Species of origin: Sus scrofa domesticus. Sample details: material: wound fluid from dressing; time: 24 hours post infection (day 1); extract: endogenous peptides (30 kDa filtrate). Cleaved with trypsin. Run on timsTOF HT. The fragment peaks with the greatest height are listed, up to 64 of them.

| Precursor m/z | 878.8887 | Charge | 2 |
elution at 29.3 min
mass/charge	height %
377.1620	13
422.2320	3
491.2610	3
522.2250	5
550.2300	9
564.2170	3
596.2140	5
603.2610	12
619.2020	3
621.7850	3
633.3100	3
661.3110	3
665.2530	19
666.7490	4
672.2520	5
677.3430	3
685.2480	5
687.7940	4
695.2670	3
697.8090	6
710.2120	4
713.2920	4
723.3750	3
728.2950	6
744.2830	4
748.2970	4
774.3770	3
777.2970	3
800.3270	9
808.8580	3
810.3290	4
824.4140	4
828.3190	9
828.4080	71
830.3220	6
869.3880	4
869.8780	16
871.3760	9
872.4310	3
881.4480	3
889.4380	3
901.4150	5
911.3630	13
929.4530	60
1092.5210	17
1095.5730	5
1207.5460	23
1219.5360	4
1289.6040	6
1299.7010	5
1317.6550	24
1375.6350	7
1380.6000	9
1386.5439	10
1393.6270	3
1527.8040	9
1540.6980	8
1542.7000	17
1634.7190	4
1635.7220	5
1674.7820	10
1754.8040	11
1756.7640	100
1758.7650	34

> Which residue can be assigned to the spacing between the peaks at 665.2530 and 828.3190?
The gap comes to 163.0660. The residue that fits is tyrosine (Y), residue mass 163.0633.

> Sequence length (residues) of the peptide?
Residues: 15.

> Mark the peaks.
377.16: y_4, 603.26: y_6 +PE, 828.41: y_8 +PK, 929.45: y_9 +T, 1092.52: y_10 +Y, 1207.55: y_11 +D, 1393.63: y_12 +W, 1540.70: y_13 +F, 550.23: b_4, 665.25: b_5 +D, 828.32: b_6 +Y, 1380.60: b_11, 911.36: b_7-H2O, 1634.72: b_14-NH3, 800.33: a_6, 869.88: precursor-H2O²⁺, 1756.76: precursor, 1635.72: b_14-NH3+i

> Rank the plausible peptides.
TDFWDYTPKPEPSSS (prob. 99%)

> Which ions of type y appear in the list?
y4, y6, y8, y9, y10, y11, y12 and y13.